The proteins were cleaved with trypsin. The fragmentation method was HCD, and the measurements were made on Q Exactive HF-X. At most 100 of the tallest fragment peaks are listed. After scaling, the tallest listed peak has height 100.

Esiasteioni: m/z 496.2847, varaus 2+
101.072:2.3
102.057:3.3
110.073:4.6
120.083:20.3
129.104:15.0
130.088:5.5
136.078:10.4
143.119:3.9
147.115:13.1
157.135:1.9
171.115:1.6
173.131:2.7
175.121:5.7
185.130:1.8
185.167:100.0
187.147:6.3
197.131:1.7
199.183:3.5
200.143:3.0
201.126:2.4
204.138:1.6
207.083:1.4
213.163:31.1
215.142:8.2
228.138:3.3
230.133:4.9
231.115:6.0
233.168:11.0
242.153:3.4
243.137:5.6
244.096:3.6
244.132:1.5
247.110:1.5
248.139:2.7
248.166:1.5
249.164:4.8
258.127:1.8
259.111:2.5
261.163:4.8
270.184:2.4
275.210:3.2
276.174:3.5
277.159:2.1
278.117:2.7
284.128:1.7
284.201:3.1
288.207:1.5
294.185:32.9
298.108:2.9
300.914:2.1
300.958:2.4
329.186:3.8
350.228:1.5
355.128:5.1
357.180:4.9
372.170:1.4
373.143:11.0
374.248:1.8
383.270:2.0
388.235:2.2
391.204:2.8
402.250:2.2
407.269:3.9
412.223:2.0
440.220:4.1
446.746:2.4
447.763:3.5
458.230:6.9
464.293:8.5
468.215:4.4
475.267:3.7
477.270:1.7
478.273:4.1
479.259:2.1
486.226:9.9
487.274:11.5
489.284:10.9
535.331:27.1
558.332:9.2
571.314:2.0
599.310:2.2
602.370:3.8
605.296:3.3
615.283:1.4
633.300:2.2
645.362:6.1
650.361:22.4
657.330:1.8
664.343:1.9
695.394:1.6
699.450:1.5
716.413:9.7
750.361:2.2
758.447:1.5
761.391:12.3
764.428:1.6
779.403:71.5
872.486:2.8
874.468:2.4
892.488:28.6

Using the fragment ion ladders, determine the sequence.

Converting the precursor at m/z 496.2847 (2+) to neutral mass gives 990.555 Da.

y-ion ladder, read starting at the C-terminus, from H2O plus a proton (19.018):
y1 147.115: +128.097 = K
y2 294.185: +147.070 = F
y3 407.269: +113.084 = L/I
y4 464.293: +57.024 = G
y5 535.331: +71.038 = A
y6 650.361: +115.030 = D
y7 779.403: +129.042 = E
y8 892.488: +113.085 = L/I
MH+ exceeds the last y ion by 99.07, corresponding to V

Spectrum assigned to VLEDAGIFK (calc. 990.539 Da). The mass differences alone cannot distinguish L from I.

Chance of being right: 99%
Ions assigned:
mz,ion
147.115,y1 +K
294.185,y2 +F
407.269,y3 +I
464.293,y4 +G
535.331,y5 +A
650.361,y6 +D
779.403,y7 +E
892.488,y8 +L
446.746,y8++
213.163,b2 +VL
129.104,y1-H2O
130.088,y1-NH3
276.174,y2-H2O
277.159,y2-NH3
761.391,y7-H2O
185.167,a2
487.274,parent-H2O++
143.119,GI-CO internal
171.115,GI internal
215.142,LE-CO internal
233.168,IF-CO internal
242.153,AGI internal
243.137,LE internal
244.096,DAG internal
261.163,IF internal
357.180,DAGI internal
373.143,EDAG internal
102.057,immonium E
120.083,immonium F